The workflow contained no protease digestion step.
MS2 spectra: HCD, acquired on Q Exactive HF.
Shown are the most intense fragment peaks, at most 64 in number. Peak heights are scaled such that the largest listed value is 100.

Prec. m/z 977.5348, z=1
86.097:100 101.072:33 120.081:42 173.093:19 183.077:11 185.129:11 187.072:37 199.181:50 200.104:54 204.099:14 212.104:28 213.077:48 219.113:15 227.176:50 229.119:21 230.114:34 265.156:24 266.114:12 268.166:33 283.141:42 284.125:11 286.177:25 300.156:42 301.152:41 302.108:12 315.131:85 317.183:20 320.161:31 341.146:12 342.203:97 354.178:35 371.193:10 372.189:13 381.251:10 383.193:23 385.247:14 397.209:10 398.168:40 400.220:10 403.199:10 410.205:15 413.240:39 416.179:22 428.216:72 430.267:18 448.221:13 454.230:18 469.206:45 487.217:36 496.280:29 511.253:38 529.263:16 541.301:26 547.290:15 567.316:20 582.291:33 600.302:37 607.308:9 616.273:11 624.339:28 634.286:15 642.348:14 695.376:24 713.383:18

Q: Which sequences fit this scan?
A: ILDAQTAFV, probability 99%

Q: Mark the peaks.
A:
265.156 → y2
227.176 → b2
342.203 → b3
413.240 → b4
541.301 → b5
642.348 → b6
713.383 → b7
547.290 → y5-H2O
624.339 → b6-H2O
695.376 → b7-H2O
199.181 → a2
385.247 → a4
283.141 → int(AQT-H2O)
300.156 → int(LDA)
301.152 → int(AQT)
315.131 → int(DAQ)
320.161 → int(TAF)
372.189 → int(AQTA)
416.179 → int(DAQT)
428.216 → int(LDAQ)
448.221 → int(QTAF)
86.097 → immonium L/I
101.072 → immonium Q
120.081 → immonium F

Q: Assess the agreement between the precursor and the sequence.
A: Against the calculated m/z of 977.5302, the error is +4.7 ppm.

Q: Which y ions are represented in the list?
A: y2.